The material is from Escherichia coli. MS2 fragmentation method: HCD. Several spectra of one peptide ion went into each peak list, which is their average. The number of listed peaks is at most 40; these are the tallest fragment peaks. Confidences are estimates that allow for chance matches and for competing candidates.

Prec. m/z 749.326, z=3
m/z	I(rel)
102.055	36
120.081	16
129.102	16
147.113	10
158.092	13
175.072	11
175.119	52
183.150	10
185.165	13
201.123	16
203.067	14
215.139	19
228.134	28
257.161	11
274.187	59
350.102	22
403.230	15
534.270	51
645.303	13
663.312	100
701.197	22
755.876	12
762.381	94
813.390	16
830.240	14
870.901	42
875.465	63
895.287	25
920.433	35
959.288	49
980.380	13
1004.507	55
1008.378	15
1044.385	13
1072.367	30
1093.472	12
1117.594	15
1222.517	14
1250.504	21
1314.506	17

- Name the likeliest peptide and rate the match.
  C[+57.0215]DMVDDEELLELVEMEVR with a sodium ion in place of a proton (+21.982 Da); the site is not settled (confidence 0.99)

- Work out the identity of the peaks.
  E immonium: 102.055
y1-NH3: 158.092
y1: 175.119
y2-NH3: 257.161
y2: 274.187
y3: 403.230
y4: 534.270
y5-H2O: 645.303
y5: 663.312
y12++: 755.876
y6: 762.381
y13++: 813.390
y14++: 870.901
y7: 875.465
y15++: 920.433
y8: 1004.507
y9: 1117.594

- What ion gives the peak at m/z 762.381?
  m/z 762.381 is y6: the last 6 residues (VEMEVR), charge 1+.

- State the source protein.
  Elongation factor Tu 2 (tufB, P0CE48), residues 138 to 155; the same sequence is also encoded elsewhere (other genes: 1).

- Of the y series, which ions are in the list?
  y1, y2, y3, y4, y5, y6, y7, y8, y9, y12, y13, y14 and y15.